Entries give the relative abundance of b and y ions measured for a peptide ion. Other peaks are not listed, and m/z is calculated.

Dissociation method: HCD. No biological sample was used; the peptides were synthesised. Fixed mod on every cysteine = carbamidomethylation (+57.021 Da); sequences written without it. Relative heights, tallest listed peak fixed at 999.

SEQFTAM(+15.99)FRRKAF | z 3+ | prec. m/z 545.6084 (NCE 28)
166.086 50 y1+
217.082 330 b2+
345.140 90 b3+
486.266 20 y7++
492.209 20 b4+
521.784 90 y8++
572.308 310 y9++
645.842 719 y10++
709.872 999 y11++
774.393 20 y12++

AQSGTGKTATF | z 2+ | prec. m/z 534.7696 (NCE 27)
166.086 180 y1+
200.103 619 b2+
267.134 150 y2+
287.135 100 b3+
452.230 60 b10++
499.251 40 y10++
567.314 30 y5+
624.335 140 y6+
725.383 90 y7+
731.368 20 b8+
782.404 210 y8+
802.405 90 b9+
869.436 999 y9+
903.453 80 b10+

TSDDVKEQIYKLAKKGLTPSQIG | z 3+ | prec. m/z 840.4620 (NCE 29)
189.087 444 b2+
189.123 555 y2+
419.141 555 b4+
501.267 555 y5+
518.209 222 b5+
710.870 333 b12++
752.448 111 y14++
772.420 555 y8+
810.436 333 b14++
874.483 222 b15++
903.405 222 b8+
937.541 333 y17++
959.536 444 b17++
1001.588 444 y18++
1010.060 999 b18++
1016.490 333 b9+
1028.610 222 y10+
1099.647 222 y11+
1102.102 222 b20++
1166.150 777 y21++
1212.731 222 y12+

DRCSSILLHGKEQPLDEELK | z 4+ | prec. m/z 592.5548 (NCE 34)
147.113 879 y1+
260.197 709 y2+
272.135 40 b2+
389.239 120 y3+
416.703 60 b7++
422.227 330 y7++
423.224 50 b11+++
474.912 260 y12+++
508.924 60 b13+++
518.282 280 y4+
519.198 100 b4+
541.275 140 b14+++
541.774 110 b9++
570.285 210 b10++
578.970 100 b15+++
606.230 749 b5+
617.312 170 b16+++
633.309 659 y5+
643.335 160 y11++
660.327 70 b17+++
698.854 100 b12++
699.361 120 y18+++
703.341 220 b18+++
711.865 609 y12++
719.314 999 b6+
746.393 290 y6+
762.883 310 b13++
768.407 250 y13++
824.949 80 y14++
832.398 649 b7+
843.446 639 y7+
945.482 380 b8+
1082.541 70 b9+
1100.547 100 y9+